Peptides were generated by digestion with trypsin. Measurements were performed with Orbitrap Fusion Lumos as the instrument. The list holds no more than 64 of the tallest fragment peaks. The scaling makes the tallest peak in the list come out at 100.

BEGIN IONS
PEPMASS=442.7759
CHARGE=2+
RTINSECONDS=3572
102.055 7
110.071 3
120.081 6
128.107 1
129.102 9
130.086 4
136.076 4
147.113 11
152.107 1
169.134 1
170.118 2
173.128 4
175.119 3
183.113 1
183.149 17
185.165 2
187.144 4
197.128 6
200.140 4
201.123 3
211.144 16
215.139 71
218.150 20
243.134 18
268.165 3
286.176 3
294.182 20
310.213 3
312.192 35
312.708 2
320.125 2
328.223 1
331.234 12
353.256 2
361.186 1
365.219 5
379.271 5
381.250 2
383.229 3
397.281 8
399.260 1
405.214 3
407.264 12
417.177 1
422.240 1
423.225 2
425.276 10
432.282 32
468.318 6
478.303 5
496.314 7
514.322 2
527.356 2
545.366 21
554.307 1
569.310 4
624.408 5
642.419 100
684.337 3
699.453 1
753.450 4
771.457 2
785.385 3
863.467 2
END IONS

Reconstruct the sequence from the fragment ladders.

The neutral mass is 883.537 Da for the 2+ precursor at m/z 442.7759.

y series | from C-terminus | start H2O + H+ (19.018):
y1 147.113: +128.095 = K
y2 218.150: +71.037 = A
y3 331.234: +113.084 = L/I
y4 432.282: +101.048 = T
y5 545.366: +113.084 = L/I
y6 642.419: +97.053 = P
y7 771.457: +129.038 = E
Last y ion to MH+: 113.09 = L/I

Matched to LEPLTIAK, 883.538 Da calc. The mass differences alone cannot distinguish L from I.

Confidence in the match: 99%
Marked peaks: {"immonium E": 102.06, "y1-H2O+": 129.10, "y1-NH3+": 130.09, "y1+": 147.11, "internal PL-CO": 183.15, "y2-H2O+": 200.14, "y2-NH3+": 201.12, "internal PL": 211.14, "a2+": 215.14, "y2+": 218.15, "b2+": 243.13, "internal TIA-H2O": 268.17, "internal TIA": 286.18, "internal LTI-H2O": 310.21, "a3+": 312.19, "y6-H2O++": 312.71, "internal LTI": 328.22, "y3+": 331.23, "internal LTIA": 399.26, "internal PLTI": 425.28, "y4+": 432.28, "internal PLTIA": 496.31, "y5-H2O+": 527.36, "y5+": 545.37, "y6-H2O+": 624.41, "y6+": 642.42, "y7-H2O+": 753.45, "y7+": 771.46}